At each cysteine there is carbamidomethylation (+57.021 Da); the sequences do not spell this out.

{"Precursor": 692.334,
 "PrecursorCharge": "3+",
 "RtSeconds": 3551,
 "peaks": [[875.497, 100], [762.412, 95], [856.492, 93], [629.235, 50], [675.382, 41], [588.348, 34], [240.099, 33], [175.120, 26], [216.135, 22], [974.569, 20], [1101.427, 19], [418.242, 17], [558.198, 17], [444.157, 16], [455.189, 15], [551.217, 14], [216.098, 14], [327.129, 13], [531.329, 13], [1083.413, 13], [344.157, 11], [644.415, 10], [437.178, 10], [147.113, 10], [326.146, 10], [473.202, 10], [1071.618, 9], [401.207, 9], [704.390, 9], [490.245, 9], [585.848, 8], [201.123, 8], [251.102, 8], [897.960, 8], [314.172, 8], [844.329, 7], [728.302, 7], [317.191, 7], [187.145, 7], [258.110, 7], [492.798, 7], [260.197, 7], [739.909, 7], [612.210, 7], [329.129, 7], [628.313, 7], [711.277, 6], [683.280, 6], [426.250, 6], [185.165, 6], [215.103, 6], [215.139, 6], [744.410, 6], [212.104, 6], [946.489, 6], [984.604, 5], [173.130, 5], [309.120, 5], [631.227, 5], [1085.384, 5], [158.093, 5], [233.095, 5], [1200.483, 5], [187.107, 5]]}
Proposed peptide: EQSQPCADNAVLSSGLTAAR
Estimated probability: 99%
Modified residues: only the fixed ones; Elemental formula: C83H139N27O33S; Calculated monoisotopic mass: 2073.9749 Da; Share of listed intensity explained: 64%; Bonds covered: 11 of 19; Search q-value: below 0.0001; Measured neutral mass: 2073.980 Da; Order taken from the database: E1-Q2, S3-Q4, P5-A10
Ions assigned:
* 875.497 = y9
* 762.412 = y8
* 629.235 = int PCADNA
* 675.382 = y7
* 588.348 = y6
* 240.099 = b2-H2O
* 175.120 = y1
* 974.569 = y10
* 1101.427 = b10
* 418.242 = y4
* 558.198 = int PCADN
* 444.157 = int PCAD
* 455.189 = b4-H2O
* 216.098 = int QS
* 327.129 = b3-H2O
* 531.329 = y5
* 1083.413 = b10-H2O
* 344.157 = int QSQ
* 326.146 = int QSQ-H2O
* 473.202 = b4
* 201.123 = int LS
* 317.191 = y3
* 187.145 = int LT-CO
* 258.110 = b2
* 329.129 = int PCA
* 215.139 = int LT
* 744.410 = y8-H2O
* 173.130 = int LS-CO
* 158.093 = y1-NH3

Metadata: Sample source (organism): Homo sapiens. Experimental condition: time: 3 h; method: label-free. Protease: trypsin. Fragmentation technique: HCD.